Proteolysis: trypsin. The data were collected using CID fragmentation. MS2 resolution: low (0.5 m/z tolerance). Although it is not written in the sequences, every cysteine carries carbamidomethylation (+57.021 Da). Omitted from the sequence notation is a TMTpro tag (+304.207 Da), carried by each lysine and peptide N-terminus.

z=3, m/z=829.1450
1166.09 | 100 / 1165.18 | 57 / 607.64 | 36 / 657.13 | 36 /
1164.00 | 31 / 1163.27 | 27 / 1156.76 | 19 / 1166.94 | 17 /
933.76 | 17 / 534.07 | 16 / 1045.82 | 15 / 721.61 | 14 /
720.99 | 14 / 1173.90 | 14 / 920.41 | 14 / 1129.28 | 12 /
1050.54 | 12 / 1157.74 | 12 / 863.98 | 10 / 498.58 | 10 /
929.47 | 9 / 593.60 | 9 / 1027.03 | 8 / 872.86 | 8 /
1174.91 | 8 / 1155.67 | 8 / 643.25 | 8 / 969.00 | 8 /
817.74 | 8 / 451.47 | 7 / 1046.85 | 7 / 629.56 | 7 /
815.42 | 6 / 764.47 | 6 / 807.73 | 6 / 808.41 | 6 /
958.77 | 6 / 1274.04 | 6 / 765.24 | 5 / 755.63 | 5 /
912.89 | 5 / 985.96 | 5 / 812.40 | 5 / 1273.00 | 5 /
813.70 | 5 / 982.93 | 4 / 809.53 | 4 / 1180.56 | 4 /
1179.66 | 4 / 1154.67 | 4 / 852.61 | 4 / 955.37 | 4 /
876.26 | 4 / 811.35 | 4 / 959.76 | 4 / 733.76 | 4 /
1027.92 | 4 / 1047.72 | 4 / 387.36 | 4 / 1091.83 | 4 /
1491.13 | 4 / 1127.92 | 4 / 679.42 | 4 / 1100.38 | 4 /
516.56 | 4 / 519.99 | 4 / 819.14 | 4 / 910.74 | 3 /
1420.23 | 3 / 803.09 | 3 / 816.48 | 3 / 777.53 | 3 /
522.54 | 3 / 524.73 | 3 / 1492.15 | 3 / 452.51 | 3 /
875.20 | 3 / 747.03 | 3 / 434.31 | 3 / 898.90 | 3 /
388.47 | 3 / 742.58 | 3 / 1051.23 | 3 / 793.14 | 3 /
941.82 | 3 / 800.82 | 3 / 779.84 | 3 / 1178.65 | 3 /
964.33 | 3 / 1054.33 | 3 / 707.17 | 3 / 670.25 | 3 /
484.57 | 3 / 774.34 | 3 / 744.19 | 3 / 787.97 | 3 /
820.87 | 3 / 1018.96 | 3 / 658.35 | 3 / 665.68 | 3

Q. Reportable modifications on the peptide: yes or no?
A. The answer is no.

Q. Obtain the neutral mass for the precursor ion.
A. 2484.413 Da, which is the difference m/z − 1.00728 multiplied by 3.

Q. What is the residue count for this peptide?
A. 16 residues long.

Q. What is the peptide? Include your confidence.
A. EKEAFVQSESIIEVLR (99%)

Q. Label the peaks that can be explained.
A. {"y3": 387.36, "b1": 434.31, "b3(2+)": 498.58, "b4(2+)": 534.07, "b5(2+)": 607.64, "b6(2+)": 657.13, "b7(2+)": 720.99, "y6": 742.58, "b8(2+)": 764.47, "b10(2+)": 872.86, "b11-18(2+) or b11-17(2+)": 920.41, "b11(2+)": 929.47, "y15(2+)": 1027.03, "y9": 1045.82, "y9 13C": 1046.85, "b13(2+)": 1050.54}

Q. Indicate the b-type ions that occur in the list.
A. b1, b3, b4, b5, b6, b7, b8, b10, b11 and b13.

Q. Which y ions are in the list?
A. y3, y6, y9 and y15.